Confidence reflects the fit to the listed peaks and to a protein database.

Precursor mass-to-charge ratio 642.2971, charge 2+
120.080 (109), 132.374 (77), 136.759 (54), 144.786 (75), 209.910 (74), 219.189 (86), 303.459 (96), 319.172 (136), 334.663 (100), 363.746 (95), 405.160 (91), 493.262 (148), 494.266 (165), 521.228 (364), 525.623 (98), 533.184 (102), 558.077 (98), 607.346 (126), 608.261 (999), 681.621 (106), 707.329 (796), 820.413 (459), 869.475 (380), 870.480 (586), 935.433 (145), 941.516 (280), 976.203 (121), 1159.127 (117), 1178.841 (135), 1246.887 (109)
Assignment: FGGSDLVSSDGSR (99%)
Mods: none | Calculated monoisotopic mass: 1282.5790 Da | Precursor mass error: +0.5 ppm | Backbone bonds with an ion: 6 of 12 | Order taken from the database: F1-S4, S9-D10, G11-R13
Fragment ions: 319.172 y3+, 521.228 y5+, 608.261 y6+, 707.329 y7+, 820.413 y8+, 935.433 y9+, 120.080 imm. F

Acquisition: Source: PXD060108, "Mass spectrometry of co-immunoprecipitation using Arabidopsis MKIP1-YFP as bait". The sample was taken from Arabidopsis thaliana. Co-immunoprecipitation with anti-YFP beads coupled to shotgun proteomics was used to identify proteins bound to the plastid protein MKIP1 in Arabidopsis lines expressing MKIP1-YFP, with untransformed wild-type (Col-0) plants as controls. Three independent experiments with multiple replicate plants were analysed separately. The sample: strain: Col-0; extract: anti-YFP co-immunoprecipitate. Proteins were proteolysed with trypsin. MS instrument: Q Exactive. Processing: isotope clusters collapsed and converted to charge 1; other peaks left as measured.